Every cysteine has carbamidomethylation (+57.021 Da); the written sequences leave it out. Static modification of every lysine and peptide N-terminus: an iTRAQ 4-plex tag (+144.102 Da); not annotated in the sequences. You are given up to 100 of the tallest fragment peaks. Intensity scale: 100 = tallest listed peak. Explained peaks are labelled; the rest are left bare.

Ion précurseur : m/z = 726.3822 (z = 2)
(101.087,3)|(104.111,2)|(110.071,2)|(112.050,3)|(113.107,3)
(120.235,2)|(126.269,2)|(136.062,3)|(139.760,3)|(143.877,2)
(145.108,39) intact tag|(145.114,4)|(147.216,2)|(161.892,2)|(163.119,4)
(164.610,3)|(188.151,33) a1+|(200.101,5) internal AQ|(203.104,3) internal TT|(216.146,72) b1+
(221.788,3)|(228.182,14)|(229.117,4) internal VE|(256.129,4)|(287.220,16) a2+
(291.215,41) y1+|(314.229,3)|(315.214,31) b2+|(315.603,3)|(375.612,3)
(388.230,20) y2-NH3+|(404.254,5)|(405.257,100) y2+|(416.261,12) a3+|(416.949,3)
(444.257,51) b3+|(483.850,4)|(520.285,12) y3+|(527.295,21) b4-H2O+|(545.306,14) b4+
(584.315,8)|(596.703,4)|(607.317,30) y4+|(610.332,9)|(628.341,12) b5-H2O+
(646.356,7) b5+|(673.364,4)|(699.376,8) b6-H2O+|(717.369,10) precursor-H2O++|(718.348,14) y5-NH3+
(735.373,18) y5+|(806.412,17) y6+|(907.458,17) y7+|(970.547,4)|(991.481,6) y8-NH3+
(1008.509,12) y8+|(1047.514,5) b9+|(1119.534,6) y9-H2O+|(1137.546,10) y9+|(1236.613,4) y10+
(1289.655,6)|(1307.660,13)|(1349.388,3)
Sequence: AVETTAQSDNK
Certainty: 99%
Share of listed intensity explained: 83%
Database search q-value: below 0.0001
Taxon: Mus musculus
Precursor neutral mass: 1450.750 Da
Order not fixed by the main ion series: none

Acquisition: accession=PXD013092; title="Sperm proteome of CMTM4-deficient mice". The sample was taken from Mus musculus. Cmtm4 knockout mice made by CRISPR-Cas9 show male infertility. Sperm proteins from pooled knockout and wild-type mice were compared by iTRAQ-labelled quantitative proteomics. Recorded for this sample: material: sperm; itraq mix: Cmtm4 knockout and wild type. Cleaved with trypsin. The spectra were recorded on Q Exactive.